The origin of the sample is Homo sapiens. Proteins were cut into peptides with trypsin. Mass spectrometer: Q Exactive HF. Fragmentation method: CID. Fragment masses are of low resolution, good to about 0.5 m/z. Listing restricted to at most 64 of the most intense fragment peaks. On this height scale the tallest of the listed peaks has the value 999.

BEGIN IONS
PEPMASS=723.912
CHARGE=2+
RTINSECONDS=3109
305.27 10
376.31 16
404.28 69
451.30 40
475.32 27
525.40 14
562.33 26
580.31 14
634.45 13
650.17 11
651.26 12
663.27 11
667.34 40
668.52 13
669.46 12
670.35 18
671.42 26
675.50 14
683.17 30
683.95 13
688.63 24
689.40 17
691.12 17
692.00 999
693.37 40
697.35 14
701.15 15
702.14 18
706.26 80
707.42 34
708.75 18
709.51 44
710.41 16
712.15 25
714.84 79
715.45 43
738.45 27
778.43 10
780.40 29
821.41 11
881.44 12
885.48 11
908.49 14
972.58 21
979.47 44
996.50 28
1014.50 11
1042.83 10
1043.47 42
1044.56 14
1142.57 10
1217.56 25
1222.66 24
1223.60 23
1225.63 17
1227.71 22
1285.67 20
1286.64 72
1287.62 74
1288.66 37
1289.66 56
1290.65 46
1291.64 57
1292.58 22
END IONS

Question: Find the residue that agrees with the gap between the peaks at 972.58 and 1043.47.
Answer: The step is 70.89; alanine (A) has residue mass 71.04 and matches it.

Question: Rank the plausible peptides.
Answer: {"(tmtpro)-VASM(ox)ASEK(tmtpro)": 0.99}

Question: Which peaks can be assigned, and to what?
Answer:
404.28	b(1)
451.30	y(1)
475.32	b(2)
667.34	y(3)
668.52	y(3) 13C
709.51	b(4)
710.41	b(4) 13C
738.45	y(4)
780.40	b(5)
972.58	y(6)
979.47	b(7)-NH3
996.50	b(7)
1043.47	y(7)
1044.56	y(7) 13C